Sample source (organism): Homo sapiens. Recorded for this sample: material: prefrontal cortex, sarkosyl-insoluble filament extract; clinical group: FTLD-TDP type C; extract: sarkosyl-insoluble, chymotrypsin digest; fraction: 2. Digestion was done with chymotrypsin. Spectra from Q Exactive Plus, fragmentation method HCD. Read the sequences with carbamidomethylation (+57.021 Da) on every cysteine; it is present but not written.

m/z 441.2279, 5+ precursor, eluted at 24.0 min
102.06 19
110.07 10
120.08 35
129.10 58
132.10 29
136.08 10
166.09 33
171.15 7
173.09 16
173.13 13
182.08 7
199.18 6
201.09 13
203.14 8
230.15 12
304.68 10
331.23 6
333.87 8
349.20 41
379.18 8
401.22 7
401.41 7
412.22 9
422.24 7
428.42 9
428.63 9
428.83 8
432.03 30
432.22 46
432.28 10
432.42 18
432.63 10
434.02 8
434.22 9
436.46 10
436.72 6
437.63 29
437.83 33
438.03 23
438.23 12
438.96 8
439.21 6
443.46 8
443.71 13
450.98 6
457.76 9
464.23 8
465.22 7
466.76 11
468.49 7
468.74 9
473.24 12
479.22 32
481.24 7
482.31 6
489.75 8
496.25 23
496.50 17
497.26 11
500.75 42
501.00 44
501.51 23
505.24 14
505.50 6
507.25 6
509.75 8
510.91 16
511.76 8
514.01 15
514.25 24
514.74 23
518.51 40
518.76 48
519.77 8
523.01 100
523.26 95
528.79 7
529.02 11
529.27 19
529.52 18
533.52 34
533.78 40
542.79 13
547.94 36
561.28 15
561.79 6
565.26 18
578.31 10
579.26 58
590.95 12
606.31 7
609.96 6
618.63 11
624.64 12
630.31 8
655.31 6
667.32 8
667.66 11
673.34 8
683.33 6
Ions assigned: y1 132.10; y2 203.14; y3 331.23; y4 432.28; y9^3 349.20; b2 201.09; b6^2 379.18; b8^2 479.22; b9^2 514.74; b10^2 579.26; b13^3 505.24; b14^3 547.94; b15^3 590.95; b16^3 624.64; y7-NH3^2 401.22; a2 173.09; p-H2O^5 437.63; p-NH3^5 437.83; imm. E 102.06; p-NH3^5+i 438.03; p-NH3^5+2i 438.23
Proposed sequence: AEERDRAEAEAREKETKAL (99%)
Mods: none
Monoisotopic mass: 2201.1036 Da
Mass error: -0.2 ppm
Bonds covered: 11 of 18
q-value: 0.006
Neutral mass: 2201.103 Da